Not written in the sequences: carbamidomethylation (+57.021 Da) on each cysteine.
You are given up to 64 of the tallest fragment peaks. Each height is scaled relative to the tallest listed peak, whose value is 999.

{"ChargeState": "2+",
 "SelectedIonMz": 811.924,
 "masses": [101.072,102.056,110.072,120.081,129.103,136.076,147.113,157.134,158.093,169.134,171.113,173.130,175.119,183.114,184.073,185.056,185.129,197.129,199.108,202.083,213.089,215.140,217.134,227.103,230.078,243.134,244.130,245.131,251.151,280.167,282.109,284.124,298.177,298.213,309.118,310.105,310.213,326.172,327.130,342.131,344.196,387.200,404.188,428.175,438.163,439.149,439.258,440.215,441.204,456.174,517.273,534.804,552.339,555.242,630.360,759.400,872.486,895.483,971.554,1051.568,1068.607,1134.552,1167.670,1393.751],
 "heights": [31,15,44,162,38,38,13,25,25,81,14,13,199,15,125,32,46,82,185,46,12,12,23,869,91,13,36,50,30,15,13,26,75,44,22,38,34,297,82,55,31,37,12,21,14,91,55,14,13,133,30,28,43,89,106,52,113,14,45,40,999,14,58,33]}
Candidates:
1. NDPEVPVLELLNDR (very high, 99%)
Monoisotopic mass: 1621.8312 Da | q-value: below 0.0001 | Source protein: Small ribosomal subunit protein mS47 (ehd3, Q1K7A4) | Residues: 423-436 | Species: Neurospora crassa | Measured neutral mass: 1621.833 Da | Order not shown by the fragments: N1-D2, N12-D13
Ion assignments: 175.12 (y(1)) | 404.19 (y(3)) | 517.27 (y(4)) | 630.36 (y(5)) | 759.40 (y(6)) | 872.49 (y(7)) | 971.55 (y(8)) | 1068.61 (y(9)) | 534.80 (y(9) 2+) | 1167.67 (y(10)) | 1393.75 (y(12)) | 230.08 (b(2)) | 327.13 (b(3)) | 456.17 (b(4)) | 555.24 (b(5)) | 158.09 (y(1)-NH3) | 1051.57 (y(9)-NH3) | 309.12 (b(3)-H2O) | 310.11 (b(3)-NH3) | 438.16 (b(4)-H2O) | 439.15 (b(4)-NH3) | 202.08 (a(2)) | 428.18 (a(4)) | 169.13 (int(VP-CO)) | 197.13 (int(VP)) | 199.11 (int(PE-CO)) | 213.09 (int(DP)) | 215.14 (int(LE-CO)) | 227.10 (int(PE)) | 243.13 (int(LE)) | 310.21 (int(PVL)) | 326.17 (int(PEV)) | 342.13 (int(DPE)) | 439.26 (int(PVLE)) | 552.34 (int(PVLEL)) | 102.06 (imm. E)

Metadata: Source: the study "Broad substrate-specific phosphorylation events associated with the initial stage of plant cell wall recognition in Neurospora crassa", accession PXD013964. Sample species: Neurospora crassa. The sample: strain: FGSC 2489; genotype: wild type; medium: Vogel's salts, pre-grown on 2% sucrose; treatment: cellobiose; dose: 0.5%; time: 2 minute. The protein sample was treated with trypsin for digestion. Acquisition was done on Q Exactive.